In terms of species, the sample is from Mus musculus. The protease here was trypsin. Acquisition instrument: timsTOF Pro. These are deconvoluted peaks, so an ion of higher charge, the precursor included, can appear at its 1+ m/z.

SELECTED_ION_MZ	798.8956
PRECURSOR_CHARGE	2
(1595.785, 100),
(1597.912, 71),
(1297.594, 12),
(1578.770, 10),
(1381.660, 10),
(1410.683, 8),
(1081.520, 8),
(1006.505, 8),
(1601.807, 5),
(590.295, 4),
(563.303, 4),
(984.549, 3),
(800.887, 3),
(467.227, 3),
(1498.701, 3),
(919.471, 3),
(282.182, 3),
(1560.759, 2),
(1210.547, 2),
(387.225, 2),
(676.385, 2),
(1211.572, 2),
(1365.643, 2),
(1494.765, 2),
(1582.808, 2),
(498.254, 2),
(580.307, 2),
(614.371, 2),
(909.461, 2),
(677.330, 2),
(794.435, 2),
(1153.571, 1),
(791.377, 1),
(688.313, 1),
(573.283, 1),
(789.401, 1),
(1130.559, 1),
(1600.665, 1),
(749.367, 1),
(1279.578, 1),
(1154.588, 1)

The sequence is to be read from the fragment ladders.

Precursor: m/z 798.8956; charge: 2+; neutral mass: 1595.777 Da.

y series, read from the C-terminus, starting from water plus a proton (19.018):
y? 467.227: +448.209 = a gap (residues unknown)
y? 580.307: +113.080 = L/I
y? 794.435: +214.128 = a mass that would fit L/I + T
y? 909.461: +115.026 = D
y? 1081.520: +172.059 = a mass that would fit D + G
y? 1210.547: +129.027 = E
y? 1297.594: +87.047 = S
y? 1410.683: +113.089 = L/I
Gap from the last y ion to MH+: 186.10 = a mass that would fit S + V

The b ions, taken from the N-terminus, build up from a proton (1.007):
b? 387.225: +386.218 = a gap (residues unknown)
b? 573.283: +186.058 = a mass that would fit A + D, or E + G
b? 688.313: +115.030 = D
b? 1130.559: +442.246 = a gap (residues unknown)
Delta mass, final b ion to full peptide (MH+ minus water): 448.21 = a gap (residues unknown)

Between the cleavages of b 573.283 and y 1081.520, by the precursor mass: 57.01 = G

Result: [gap 186.10]LSEGDD[gap 214.128]L[gap 448.209], incomplete where a mass is shown. L is written for L/I.

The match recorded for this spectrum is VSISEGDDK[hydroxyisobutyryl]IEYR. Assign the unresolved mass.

186.10 = VS (calculated 186.100)
214.128 = K[hydroxyisobutyryl] (calculated 214.132)
448.209 = EYR (calculated 448.207)
The whole peptide comes to 1595.768 Da, against 1595.777 measured.

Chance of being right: 90%
Fragment matches: b3-H2O (282.18); b4 (387.23); y3 (467.23); b5-H2O (498.25); b6 (573.28); y4 (580.31); b7 (688.31); y12^2 (749.37); y5 (794.44); y6 (909.46); y8 (1081.52); b10 (1130.56); y9 (1210.55); y10-H2O (1279.58); y10 (1297.59); y11 (1410.68)